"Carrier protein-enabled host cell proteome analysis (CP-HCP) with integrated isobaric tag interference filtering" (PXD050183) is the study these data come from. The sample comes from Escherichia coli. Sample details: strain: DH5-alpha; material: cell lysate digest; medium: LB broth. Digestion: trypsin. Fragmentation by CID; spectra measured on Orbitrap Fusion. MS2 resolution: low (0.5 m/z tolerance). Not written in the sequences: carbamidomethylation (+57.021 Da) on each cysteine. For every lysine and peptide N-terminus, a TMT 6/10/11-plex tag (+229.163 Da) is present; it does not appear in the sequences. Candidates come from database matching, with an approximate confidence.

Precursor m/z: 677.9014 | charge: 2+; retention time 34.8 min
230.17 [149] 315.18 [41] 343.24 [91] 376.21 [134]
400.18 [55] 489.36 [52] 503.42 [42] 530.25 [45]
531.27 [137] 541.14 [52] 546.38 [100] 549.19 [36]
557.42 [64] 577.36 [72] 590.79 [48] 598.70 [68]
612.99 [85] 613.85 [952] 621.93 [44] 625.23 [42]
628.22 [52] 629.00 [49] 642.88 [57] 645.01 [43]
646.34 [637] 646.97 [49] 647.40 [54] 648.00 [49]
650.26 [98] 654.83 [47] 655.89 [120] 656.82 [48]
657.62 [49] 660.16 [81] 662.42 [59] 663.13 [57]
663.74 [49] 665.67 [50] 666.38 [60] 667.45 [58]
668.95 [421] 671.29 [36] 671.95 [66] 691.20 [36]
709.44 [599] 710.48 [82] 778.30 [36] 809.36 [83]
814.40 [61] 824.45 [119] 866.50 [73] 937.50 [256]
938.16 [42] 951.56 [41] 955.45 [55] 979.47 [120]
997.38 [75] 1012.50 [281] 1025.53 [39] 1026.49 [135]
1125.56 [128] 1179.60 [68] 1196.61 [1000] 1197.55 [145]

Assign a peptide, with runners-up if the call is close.
LGMDYGLK, probability 0.99

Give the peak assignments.
315.18 -> a1, 343.24 -> b1, 376.21 -> y1, 400.18 -> b2, 489.36 -> y2, 503.42 -> a3, 531.27 -> b3, 546.38 -> y3, 628.22 -> b4-H2O, 646.34 -> b4, 668.95 -> parent-H2O 2+, 709.44 -> y4, 710.48 -> y4 13C, 809.36 -> b5, 824.45 -> y5, 866.50 -> b6, 937.50 -> y6-H2O, 955.45 -> y6, 979.47 -> b7, 1012.50 -> y7

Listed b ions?
b1, b2, b3, b4, b5, b6 and b7.

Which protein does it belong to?
KHG/KDPG aldolase (eda, P0A957), residues 123 to 130.

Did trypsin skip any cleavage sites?
No missed sites.